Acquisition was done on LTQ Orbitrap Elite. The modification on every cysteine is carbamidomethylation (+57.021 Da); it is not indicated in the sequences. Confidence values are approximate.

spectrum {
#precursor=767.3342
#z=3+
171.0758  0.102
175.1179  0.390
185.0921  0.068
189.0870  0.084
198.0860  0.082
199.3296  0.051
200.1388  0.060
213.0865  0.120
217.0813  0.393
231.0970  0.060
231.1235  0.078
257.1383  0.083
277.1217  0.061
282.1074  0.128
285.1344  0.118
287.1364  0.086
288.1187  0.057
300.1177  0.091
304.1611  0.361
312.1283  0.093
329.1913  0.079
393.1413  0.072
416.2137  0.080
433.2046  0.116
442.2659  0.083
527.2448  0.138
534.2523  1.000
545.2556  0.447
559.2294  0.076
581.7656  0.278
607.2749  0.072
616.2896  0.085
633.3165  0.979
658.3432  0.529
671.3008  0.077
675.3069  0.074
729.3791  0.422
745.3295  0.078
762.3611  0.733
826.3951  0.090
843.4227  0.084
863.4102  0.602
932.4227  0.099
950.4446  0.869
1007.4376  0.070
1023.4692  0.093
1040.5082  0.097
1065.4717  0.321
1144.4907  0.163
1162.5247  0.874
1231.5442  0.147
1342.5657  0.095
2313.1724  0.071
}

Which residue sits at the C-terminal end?
R (arginine).

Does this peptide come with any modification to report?
Yes, phosphorylation on S10.

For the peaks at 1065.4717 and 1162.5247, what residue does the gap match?
The residue mass of proline (P) is 97.0528, which matches the gap of 97.0530.

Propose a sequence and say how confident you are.
TDAKEIANQS(+79.97)PDSTEVTEER
Probability correct: 0.99

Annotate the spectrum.
534.2523: y4, 633.3165: y5, 1162.5247: y10, 950.4446: y8, 762.3611: y6, 863.4102: y7, 658.3432: b6, 545.2556: b5, 729.3791: b7, 217.0813: b2, 175.1179: y1, 304.1611: y2, 1065.4717: y9, 581.7656: y10^2, 1231.5442: y11-98, 527.2448: b5-18, 282.1074: internal PDS-18, 213.0865: internal PD, 433.2046: y3, 932.4227: y8-18, 1040.5082: b10-98, 300.1177: internal PDS, 826.3951: b8-17, 287.1364: y2-17, 616.2896: y5-17, 189.0870: a2, 843.4227: b8, 442.2659: internal AKEI, 416.2137: b4, 745.3295: y6-17, 185.0921: internal PD-28, 200.1388: internal AK, 231.0970: internal TE, 288.1187: b3

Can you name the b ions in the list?
b2, b3, b4, b5, b6, b7 and b8.

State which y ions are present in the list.
y1, y2, y3, y4, y5, y6, y7, y8, y9 and y10.

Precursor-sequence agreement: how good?
Using the theoretical m/z of 767.3357, one obtains an error of -2.0 ppm.

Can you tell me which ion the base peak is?
m/z: 534.2523 | Ion: y4 | Description: the last 4 residues (TEER), charge 1+